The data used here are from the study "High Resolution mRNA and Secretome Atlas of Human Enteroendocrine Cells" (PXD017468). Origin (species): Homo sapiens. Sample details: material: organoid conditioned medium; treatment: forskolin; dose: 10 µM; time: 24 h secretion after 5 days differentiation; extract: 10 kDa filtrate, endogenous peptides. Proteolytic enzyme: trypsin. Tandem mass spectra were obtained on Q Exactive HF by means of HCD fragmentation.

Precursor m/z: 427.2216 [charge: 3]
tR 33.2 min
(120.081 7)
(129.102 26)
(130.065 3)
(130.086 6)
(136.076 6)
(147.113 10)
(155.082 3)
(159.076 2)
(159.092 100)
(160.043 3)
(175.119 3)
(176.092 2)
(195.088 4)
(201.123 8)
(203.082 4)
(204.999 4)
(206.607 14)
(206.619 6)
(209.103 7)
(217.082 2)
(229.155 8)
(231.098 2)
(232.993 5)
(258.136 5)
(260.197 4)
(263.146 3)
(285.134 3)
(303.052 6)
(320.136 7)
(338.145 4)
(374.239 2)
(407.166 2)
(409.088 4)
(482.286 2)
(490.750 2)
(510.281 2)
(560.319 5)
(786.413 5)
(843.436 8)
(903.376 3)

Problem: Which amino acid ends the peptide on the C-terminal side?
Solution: That is lysine (K).

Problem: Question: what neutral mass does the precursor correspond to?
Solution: It comes to 1278.643 Da, via (m/z − 1.00728) × 3.

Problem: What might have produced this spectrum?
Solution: VEAHGPEWNLK (secure, 99%)

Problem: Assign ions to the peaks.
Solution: 129.10 y1-H2O, 130.09 y1-NH3, 147.11 y1, 155.08 int(GP), 159.09 immonium W, 195.09 int(HG), 201.12 a2, 209.10 int(AH), 260.20 y2, 320.14 int(EAH-H2O), 338.15 int(EAH), 374.24 y3, 490.75 y8++, 560.32 y4, 786.41 y6, 843.44 y7

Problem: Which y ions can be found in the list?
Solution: y1, y2, y3, y4, y6, y7 and y8.